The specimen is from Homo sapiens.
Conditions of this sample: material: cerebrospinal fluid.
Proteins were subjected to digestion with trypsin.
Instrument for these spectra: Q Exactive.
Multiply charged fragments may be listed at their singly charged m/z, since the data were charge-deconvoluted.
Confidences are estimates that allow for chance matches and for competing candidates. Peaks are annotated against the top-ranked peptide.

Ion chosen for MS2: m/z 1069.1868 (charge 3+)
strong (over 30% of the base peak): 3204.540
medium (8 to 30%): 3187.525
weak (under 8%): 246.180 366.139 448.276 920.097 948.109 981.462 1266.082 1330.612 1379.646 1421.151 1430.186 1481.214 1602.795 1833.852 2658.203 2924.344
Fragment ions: 246.180 (y2 +VK), 448.276 (y4 +TT), 1833.852 (y15), 1602.795 (b13), 1266.082 (b20++), 1379.646 (b22++ +QV), 1421.151 (b23-H2O++)
Candidate: GKWERPFEVKDTEEEDFH[Carbamidomethyl]VDQVTTVK
Assignment confidence: 0.15
Not ruled out: GKWERPFEVKDTEE[Carbamidomethyl]EDFHVDQVTTVK (0.05); GKWERPFEVKDTEEE[Carbamidomethyl]DFHVDQVTTVK (0.05)
Neutral mass: 3204.539 Da